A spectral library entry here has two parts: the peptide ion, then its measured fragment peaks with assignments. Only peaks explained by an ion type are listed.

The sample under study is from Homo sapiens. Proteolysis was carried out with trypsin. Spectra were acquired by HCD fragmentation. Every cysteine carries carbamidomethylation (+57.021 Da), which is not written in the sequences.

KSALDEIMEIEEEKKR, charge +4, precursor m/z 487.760
102.055   52 "imm. E"
104.054   87 "imm. M"
158.093   14 "y1-NH3"
175.119   100 "y1"
303.215   24 "y2"
400.256   13 "b4"
400.715   22 "y6-H2O²⁺"
409.722   15 "y6²⁺"
431.307   21 "y3"
466.266   30 "y7²⁺"
497.270   15 "b5-H2O"
515.285   32 "b5"
521.782   37 "y8-H2O²⁺"
530.787   35 "y8²⁺"
560.355   29 "y4"
596.311   33 "y9²⁺"
626.311   19 "b6-H2O"
644.325   67 "b6"
689.395   42 "y5"
757.413   15 "b7"
800.423   17 "y6-H2O"
818.438   77 "y6"
931.523   38 "y7"
Est. probability: 90%